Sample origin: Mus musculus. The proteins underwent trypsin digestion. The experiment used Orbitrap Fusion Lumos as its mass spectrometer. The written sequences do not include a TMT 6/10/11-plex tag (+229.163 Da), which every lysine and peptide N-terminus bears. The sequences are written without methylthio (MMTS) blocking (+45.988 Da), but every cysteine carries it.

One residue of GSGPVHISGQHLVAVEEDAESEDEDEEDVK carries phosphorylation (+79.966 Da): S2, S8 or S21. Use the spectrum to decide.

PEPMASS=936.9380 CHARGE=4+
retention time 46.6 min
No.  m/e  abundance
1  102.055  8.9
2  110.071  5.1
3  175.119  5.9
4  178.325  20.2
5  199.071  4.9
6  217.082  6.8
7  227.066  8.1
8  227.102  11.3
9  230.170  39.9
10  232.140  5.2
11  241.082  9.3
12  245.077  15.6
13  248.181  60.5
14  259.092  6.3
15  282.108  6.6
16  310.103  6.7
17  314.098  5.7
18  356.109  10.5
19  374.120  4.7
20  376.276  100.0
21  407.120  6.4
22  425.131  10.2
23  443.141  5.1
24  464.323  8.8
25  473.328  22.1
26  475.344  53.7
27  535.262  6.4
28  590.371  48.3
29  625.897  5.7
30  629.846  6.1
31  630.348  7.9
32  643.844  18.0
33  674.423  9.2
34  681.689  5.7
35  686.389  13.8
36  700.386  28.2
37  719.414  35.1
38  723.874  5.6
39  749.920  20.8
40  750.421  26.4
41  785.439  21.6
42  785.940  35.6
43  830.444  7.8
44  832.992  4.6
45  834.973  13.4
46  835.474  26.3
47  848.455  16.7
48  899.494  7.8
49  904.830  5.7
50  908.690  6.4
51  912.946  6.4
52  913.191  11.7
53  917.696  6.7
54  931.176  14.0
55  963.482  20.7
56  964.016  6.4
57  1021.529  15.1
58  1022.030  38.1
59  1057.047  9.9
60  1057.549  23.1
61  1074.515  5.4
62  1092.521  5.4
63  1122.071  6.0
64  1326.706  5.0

Position of the modification: S21. Written out: GSGPVHISGQHLVAVEEDAES(ph)EDEDEEDVK. S21 accounts for b12++ at 700.386, b13++ at 749.920 and b14++ at 785.439, which S8 cannot do. The signal assigned to b12++ at 700.386, b13++ at 749.920 and b14++ at 785.439 is compatible with S21 and not with S2.

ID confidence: 99%
Peak labels: 102.06 = immonium E, 110.07 = immonium H, 217.08 = internal ED-CO, 227.07 = internal ED-H2O, 230.17 = tag ion, 241.08 = internal EE-H2O, 245.08 = internal ED, 259.09 = internal EE, 356.11 = internal EED-H2O, 374.12 = internal EED, 376.28 = y1+, 475.34 = y2+, 590.37 = y3+, 643.84 = b11++, 700.39 = b12++, 719.41 = y4+, 749.92 = b13++, 750.42 = b13++ M+1, 785.44 = b14++, 785.94 = b14++ M+1, 830.44 = y5-H2O+, 834.97 = b15++, 835.47 = b15++ M+1, 848.46 = y5+, 899.49 = b16++, 963.48 = y6+, 964.02 = b17++, 1021.53 = b18++, 1057.05 = b19++, 1057.55 = b19++ M+1, 1074.52 = y7-H2O+, 1092.52 = y7+